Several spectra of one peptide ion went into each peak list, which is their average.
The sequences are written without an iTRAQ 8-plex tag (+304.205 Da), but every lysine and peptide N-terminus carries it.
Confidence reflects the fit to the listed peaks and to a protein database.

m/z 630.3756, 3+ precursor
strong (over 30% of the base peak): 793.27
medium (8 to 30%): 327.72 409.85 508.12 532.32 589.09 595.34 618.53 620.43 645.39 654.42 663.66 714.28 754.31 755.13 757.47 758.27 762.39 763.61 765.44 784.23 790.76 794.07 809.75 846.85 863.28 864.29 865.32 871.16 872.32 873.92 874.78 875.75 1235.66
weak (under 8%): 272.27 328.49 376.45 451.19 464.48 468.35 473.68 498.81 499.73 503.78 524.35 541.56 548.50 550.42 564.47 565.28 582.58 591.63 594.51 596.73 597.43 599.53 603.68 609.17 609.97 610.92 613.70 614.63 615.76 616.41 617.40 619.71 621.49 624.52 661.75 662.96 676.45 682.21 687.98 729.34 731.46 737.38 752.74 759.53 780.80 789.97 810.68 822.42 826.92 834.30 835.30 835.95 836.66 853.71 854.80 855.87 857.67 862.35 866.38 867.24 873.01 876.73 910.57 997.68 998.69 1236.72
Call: ASSIVISGTDIIRPR [confident, 99%]
Elemental formula: C75[13C]7H145N24[15N]O25; Matched intensity: 22%; Bond coverage: 8 of 14; Protein match: Fumarylacetoacetase (FAH, Q8RW90); Residues whose order the peaks leave open: S7-D10, I11-R13, P14-R15
Interpreted peaks:
mz,ion
272.27,y2
327.72,y5^2
409.85,y11^3
508.12,y9^2
532.32,b3-H2O
550.42,b3
564.47,y10^2
618.53,b10^2
645.39,b4-H2O
654.42,y5
714.28,y13^2
757.47,y14^2
762.39,b5
809.75,b13^2
1235.66,b10
1236.72,b10+i

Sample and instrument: Organism(s): Arabidopsis thaliana. Ions fragmented via CID. Fragment masses are of low resolution, good to about 0.5 m/z.